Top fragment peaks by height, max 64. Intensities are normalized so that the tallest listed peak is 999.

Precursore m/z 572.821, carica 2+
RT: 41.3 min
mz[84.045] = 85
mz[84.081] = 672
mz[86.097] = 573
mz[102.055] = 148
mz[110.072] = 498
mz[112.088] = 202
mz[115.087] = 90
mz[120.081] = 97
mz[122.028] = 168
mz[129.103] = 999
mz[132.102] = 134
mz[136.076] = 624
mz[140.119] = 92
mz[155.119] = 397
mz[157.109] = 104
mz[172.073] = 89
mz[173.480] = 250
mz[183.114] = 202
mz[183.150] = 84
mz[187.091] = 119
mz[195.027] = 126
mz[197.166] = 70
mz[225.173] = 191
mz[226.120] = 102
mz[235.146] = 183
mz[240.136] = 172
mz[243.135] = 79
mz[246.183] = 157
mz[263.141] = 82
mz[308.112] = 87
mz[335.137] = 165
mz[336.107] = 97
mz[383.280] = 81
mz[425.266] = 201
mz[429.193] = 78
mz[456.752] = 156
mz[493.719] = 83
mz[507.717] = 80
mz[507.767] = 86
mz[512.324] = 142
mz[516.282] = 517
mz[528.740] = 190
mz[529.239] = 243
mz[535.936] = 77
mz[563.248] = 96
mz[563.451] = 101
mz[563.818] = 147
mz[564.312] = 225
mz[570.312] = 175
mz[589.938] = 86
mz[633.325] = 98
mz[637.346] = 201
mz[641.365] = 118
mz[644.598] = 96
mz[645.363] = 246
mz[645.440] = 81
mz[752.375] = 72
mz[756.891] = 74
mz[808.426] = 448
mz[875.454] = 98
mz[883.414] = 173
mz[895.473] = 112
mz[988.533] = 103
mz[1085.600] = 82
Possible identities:
1. RLIEERDTL | 0.99
Modified residues: none
Calculated mass: 1143.6248 Da
Matched intensity: 20%
Bond coverage: 7 of 8
Organism: Homo sapiens
Fragment matches: {"y(1) +L": 132.102, "y(5)": 633.325, "y(7) +IE": 875.454, "y(8) +L": 988.533, "b(3) +RLI": 383.280, "b(4) +E": 512.324, "b(5) +E": 641.365, "b(7)²⁺ +RD": 456.752, "b(7)-NH3": 895.473, "parent-H2O²⁺": 563.818, "parent-NH3²⁺": 564.312, "immonium E-H2O": 84.045, "immonium L/I": 86.097, "immonium E": 102.055, "immonium R-NH3": 112.088}

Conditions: Derived from Homo sapiens. Experimental condition: run type: fraction series; strain: SK-N-MC expressing HLA-A*02:01; material: cells; health: Ewing sarcoma; treatment: interferon gamma; dose: 100 IU/mL; time: 24 h; extract: HLA class I peptides (bb7.2 immunoprecipitation); fraction: 6. Protease digestion: not performed. Which instrument and fragmentation? Orbitrap Fusion and HCD.